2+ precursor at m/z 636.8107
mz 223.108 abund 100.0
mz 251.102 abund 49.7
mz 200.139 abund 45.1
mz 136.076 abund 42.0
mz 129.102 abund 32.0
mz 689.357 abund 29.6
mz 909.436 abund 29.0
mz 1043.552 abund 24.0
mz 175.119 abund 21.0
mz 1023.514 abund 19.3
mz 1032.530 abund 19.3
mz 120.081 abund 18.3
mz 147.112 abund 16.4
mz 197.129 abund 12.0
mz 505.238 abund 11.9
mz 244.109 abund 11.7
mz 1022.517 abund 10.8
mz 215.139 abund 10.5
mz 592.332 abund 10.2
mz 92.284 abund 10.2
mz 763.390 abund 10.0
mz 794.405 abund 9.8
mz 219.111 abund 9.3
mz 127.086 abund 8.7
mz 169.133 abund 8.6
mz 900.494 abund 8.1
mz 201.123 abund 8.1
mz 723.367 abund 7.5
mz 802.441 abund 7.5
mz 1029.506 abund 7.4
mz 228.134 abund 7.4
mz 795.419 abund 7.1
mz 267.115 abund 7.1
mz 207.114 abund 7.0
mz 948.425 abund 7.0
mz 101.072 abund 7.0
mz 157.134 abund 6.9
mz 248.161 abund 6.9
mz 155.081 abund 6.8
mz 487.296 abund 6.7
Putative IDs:
1. SYLDAMSTGVTK (confident, 99%)
Mods: none; Mass error: +0.1 ppm; Explained intensity: 49%; Backbone bonds with an ion: 7 of 11; Measured neutral mass: 1271.607 Da; Stretches of unproven order: S1-Y2, S7-V10
Labelled peaks: 129.102 (y1-H2O), 136.076 (immonium Y), 147.112 (y1), 201.123 (internal VT), 223.108 (a2), 248.161 (y2), 251.102 (b2), 487.296 (y5-H2O), 592.332 (y6), 723.367 (y7), 794.405 (y8), 909.436 (y9), 1022.517 (y10)

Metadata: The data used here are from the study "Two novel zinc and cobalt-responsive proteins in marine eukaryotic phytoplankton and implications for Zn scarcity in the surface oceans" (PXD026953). Log-phase biomass pooled from duplicate cultures; SDS/HEPES lysis, DTT/iodoacetamide, magnetic bead (SP3-like) cleanup, overnight trypsin digestion; reverse-phase LC-MS/MS on a Q Exactive, technical triplicate injections, spectral counting. Proteins were digested with trypsin. The mass spectrometer used for acquisition was Q Exactive.